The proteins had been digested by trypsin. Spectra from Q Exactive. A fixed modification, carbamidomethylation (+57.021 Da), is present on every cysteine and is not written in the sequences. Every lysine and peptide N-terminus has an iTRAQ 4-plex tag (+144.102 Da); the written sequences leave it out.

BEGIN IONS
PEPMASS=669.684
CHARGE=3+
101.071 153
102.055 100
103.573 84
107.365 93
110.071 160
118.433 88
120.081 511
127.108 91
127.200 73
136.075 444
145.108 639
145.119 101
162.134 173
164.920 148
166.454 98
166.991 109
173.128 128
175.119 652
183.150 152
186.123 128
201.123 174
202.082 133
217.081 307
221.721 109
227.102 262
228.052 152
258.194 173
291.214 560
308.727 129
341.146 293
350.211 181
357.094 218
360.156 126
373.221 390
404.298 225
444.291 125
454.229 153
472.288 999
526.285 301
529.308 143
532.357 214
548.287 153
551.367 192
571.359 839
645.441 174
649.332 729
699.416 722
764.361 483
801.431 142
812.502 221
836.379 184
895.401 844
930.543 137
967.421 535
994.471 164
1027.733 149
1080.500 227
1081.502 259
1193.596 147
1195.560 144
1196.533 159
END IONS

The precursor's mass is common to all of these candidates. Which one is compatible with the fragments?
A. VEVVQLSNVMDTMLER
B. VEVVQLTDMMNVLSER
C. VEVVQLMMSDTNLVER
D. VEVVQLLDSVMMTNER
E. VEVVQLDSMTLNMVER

A.

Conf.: 0.99
Assignments: 101.071 Imm-Q, 102.055 Imm-E, 145.108 cleaved tag, 173.128 internal-LS-CO, 175.119 y1, 201.123 internal-LS, 202.082 internal-SN, 217.081 internal-DT, 373.221 b2, 444.291 a3, 472.288 b3, 548.287 y4, 571.359 b4, 649.332 y5, 699.416 b5, 764.361 y6, 812.502 b6, 895.401 y7, 994.471 y8